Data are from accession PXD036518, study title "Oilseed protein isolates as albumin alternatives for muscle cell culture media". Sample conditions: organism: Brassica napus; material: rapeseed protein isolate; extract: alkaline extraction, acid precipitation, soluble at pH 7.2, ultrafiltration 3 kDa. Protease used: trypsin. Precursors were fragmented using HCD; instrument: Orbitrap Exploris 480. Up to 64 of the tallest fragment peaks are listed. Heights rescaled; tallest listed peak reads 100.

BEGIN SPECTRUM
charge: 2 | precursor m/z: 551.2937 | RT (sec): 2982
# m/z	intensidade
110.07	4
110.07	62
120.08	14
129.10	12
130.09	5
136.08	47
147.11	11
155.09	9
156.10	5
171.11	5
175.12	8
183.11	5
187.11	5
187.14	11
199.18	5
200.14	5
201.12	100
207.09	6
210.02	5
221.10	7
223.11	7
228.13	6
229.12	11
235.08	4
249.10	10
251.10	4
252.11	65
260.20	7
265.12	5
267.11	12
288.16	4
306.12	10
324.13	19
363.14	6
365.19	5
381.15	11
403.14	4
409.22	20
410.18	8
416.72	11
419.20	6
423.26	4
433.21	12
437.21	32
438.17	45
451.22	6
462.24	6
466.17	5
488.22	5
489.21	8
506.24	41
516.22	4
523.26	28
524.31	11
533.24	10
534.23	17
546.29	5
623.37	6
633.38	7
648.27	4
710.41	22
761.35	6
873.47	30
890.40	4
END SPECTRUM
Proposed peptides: {"DIYSVTYIK": 0.99}
Error: -2.3 ppm
Intensity explained: 31%
Bonds covered: 7 of 8
Fragment annotation: {"y1-H2O": 129.10, "y1-NH3": 130.09, "immonium Y": 136.08, "y1": 147.11, "a2": 201.12, "b2": 229.12, "y2": 260.20, "int. SVT": 288.16, "y3": 423.26, "int. YSVT": 451.22, "y4": 524.31, "y5": 623.37, "y6": 710.41, "y7": 873.47}